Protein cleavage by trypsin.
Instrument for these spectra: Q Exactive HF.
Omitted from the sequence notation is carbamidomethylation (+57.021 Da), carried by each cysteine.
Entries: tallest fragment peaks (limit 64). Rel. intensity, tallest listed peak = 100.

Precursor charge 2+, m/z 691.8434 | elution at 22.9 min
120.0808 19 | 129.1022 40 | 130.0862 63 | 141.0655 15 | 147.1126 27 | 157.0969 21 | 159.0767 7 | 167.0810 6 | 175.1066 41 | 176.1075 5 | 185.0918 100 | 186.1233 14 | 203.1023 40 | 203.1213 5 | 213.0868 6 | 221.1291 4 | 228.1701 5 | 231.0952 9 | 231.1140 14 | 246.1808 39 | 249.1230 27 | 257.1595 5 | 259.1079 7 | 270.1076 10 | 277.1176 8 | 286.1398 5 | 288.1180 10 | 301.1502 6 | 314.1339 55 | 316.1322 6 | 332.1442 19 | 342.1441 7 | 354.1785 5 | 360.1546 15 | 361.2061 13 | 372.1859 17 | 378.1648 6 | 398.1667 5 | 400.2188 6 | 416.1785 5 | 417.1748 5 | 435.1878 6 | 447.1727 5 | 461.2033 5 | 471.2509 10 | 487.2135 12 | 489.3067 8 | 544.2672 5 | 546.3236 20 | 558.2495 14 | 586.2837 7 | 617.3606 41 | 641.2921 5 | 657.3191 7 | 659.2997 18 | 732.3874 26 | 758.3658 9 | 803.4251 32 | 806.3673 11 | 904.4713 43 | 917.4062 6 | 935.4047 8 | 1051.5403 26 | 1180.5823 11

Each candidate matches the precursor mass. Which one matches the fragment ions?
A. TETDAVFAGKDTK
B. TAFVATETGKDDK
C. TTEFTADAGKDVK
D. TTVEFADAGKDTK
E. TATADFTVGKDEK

(C)
Matched ions (b and y): 5 for A, 1 for B, 13 for C, 3 for D and 1 for E.

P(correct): 0.99
Ion assignments: 120.0808 = imm(F), 129.1022 = y1-H2O, 130.0862 = y1-NH3, 147.1126 = y1, 175.1066 = a2, 185.0918 = b2-H2O, 186.1233 = int(GK), 203.1023 = b2, 213.0868 = int(TE-H2O), 221.1291 = int(FT-CO), 228.1701 = y2-H2O, 231.0952 = int(TE), 231.1140 = int(FT-H2O), 246.1808 = y2, 249.1230 = int(FT), 257.1595 = int(AGK), 259.1079 = int(EF-H2O), 270.1076 = int(TAD-H2O), 277.1176 = int(EF), 288.1180 = int(TAD), 301.1502 = int(GKD), 314.1339 = b3-H2O, 332.1442 = b3, 360.1546 = int(TEF-H2O), 361.2061 = y3, 372.1859 = int(DAGK), 378.1648 = int(TEF), 400.2188 = int(GKDV), 435.1878 = int(FTAD), 461.2033 = b4-H2O, 489.3067 = y4, 546.3236 = y5, 617.3606 = y6, 732.3874 = y7, 803.4251 = y8, 904.4713 = y9, 1051.5403 = y10, 1180.5823 = y11